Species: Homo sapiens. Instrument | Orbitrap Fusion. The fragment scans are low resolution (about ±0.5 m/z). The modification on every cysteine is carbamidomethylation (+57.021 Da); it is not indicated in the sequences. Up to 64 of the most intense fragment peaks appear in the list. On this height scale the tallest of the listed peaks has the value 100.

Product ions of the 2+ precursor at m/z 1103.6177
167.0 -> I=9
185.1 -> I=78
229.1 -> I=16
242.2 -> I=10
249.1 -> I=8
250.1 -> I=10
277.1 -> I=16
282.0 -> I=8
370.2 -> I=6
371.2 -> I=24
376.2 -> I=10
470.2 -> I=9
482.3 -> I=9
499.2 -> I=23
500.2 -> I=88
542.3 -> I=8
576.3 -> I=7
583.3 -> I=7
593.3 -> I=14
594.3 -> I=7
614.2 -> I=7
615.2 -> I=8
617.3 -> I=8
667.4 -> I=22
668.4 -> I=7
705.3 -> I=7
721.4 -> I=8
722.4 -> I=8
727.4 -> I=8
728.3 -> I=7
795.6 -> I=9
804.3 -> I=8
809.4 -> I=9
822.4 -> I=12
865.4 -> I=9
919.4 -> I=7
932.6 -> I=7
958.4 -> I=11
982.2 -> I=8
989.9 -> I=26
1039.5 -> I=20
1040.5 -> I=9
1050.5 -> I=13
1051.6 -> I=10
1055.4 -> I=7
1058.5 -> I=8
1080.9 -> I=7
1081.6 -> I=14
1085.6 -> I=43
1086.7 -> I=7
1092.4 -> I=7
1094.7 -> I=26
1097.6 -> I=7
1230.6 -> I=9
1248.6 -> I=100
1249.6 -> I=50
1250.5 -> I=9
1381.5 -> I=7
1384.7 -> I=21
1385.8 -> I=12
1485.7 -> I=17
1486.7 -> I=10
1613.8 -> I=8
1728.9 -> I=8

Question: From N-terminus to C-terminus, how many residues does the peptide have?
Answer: Peptide length = 19 residues.

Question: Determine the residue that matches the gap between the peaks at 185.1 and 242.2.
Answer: For a gap of 57.1, the match is glycine (G), with residue mass 57.0.

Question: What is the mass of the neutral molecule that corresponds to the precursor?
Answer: 2205.221 Da, from (m/z − 1.00728) × 2.

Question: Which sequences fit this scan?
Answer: VELK(+8)DQTK(+8)PTPLILDEQGR(+10) [0.99]

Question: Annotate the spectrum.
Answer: 167.0 -> y1-H2O, 185.1 -> y1, 229.1 -> b2, 242.2 -> y2, 370.2 -> y3, 499.2 -> y4, 576.3 -> b5-NH3, 593.3 -> b5, 594.3 -> b5 isotope, 614.2 -> y5, 721.4 -> b6, 727.4 -> y6, 804.3 -> b7-H2O, 822.4 -> b7, 865.4 -> y15 2+, 958.4 -> b8, 1050.5 -> y9, 1051.6 -> y9 isotope, 1094.7 -> parent-H2O 2+, 1230.6 -> y11-H2O, 1248.6 -> y11, 1249.6 -> y11 isotope, 1384.7 -> y12, 1385.8 -> y12 isotope, 1485.7 -> y13, 1486.7 -> y13 isotope, 1613.8 -> y14, 1728.9 -> y15